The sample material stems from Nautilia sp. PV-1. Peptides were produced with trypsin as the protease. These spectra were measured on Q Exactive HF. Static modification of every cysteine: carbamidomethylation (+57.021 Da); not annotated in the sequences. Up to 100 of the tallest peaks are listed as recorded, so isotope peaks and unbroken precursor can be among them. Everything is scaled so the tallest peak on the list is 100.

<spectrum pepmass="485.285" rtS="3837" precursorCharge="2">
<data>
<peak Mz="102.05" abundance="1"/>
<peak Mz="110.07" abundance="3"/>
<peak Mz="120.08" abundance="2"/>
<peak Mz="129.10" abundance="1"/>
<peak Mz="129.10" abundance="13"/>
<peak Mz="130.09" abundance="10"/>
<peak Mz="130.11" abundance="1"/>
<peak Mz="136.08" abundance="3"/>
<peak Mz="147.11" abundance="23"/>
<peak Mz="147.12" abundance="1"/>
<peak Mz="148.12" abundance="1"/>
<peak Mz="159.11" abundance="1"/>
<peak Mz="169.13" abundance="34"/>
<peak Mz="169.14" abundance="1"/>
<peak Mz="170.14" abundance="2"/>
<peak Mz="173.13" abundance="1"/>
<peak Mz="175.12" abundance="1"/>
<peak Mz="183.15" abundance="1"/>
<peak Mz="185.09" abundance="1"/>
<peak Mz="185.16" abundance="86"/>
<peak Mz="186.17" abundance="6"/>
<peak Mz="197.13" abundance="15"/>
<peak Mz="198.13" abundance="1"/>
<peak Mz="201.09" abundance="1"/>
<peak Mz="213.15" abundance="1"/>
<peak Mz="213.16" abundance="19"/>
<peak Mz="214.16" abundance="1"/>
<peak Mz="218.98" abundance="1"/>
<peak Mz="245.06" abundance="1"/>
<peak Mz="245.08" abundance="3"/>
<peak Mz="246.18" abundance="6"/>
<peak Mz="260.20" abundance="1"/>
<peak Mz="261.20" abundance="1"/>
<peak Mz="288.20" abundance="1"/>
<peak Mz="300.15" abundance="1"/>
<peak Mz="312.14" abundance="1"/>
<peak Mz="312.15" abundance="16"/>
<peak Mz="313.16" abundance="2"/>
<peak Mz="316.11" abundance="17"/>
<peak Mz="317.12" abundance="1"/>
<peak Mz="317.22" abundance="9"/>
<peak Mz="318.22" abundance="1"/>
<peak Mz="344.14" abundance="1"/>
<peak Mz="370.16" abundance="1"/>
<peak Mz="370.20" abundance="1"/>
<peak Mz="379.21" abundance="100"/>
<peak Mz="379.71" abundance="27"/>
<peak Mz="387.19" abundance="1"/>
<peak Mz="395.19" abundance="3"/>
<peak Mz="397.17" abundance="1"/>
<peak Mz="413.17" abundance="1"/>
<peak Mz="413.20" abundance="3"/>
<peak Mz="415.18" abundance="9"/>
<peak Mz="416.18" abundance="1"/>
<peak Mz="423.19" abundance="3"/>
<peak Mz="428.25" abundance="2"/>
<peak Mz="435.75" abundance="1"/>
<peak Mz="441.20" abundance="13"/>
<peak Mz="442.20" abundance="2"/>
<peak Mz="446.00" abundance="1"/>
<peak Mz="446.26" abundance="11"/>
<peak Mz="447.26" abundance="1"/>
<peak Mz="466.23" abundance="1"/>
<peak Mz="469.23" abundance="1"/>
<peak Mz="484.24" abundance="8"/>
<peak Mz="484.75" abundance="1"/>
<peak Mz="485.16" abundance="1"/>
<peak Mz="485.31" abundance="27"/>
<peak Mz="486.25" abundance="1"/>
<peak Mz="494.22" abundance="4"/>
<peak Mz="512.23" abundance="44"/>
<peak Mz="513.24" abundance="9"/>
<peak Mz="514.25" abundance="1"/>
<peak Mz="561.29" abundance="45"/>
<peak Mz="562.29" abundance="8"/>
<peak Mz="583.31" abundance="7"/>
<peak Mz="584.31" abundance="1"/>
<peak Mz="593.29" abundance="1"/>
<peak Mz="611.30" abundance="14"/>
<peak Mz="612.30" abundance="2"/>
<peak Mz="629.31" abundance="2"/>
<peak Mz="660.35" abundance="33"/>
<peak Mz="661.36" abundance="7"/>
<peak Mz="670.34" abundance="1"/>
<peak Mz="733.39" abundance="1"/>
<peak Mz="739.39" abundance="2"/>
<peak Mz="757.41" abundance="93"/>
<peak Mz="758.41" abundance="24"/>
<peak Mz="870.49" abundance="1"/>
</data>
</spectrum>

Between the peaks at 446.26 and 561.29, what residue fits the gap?
The step is 115.03; aspartate (D) has residue mass 115.03 and matches it.

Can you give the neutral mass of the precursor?
It is 968.555 Da, since (m/z − 1.00728) × 2 gives that value.

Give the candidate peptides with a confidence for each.
1. VLPVDEAVK: 99%

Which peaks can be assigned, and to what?
379.21 (y7^2+), 757.41 (y7), 185.16 (a2), 561.29 (y5), 512.23 (internal PVDEA), 169.13 (internal PV-28), 660.35 (y6), 379.71 (y7^2+ iso1), 758.41 (y7 iso1), 147.11 (y1), 213.16 (b2), 316.11 (internal DEA), 312.15 (internal PVD), 197.13 (internal PV), 611.30 (internal PVDEAV), 129.10 (y1-18), 441.20 (internal PVDE), 446.26 (y4), 130.09 (y1-17), 317.22 (y3), 415.18 (internal VDEA), 513.24 (internal PVDEA iso1), 562.29 (y5 iso1), 661.36 (y6 iso1), 186.17 (a2 iso1), 246.18 (y2), 245.08 (internal DE), 612.30 (internal PVDEAV iso1), 313.16 (internal PVD iso1), 739.39 (y7-18), 170.14 (internal PV-28 iso1), 428.25 (y4-18), 442.20 (internal PVDE iso1), 201.09 (internal EA), 148.12 (y1 iso1), 318.22 (y3 iso1), 447.26 (y4 iso1), 214.16 (b2 iso1), 130.11 (y1-18 iso1), 435.75 (y8^2+), 870.49 (y8), 198.13 (internal PV iso1), 102.05 (E immonium), 344.14 (internal VDE), 317.12 (internal DEA iso1), 370.20 (y7-18^2+), 416.18 (internal VDEA iso1), 300.15 (internal EAV)

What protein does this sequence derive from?
Ketol-acid reductoisomerase (NADP(+)) (ilvC, B9LA88, Nautilia profundicola), residues 65 to 73.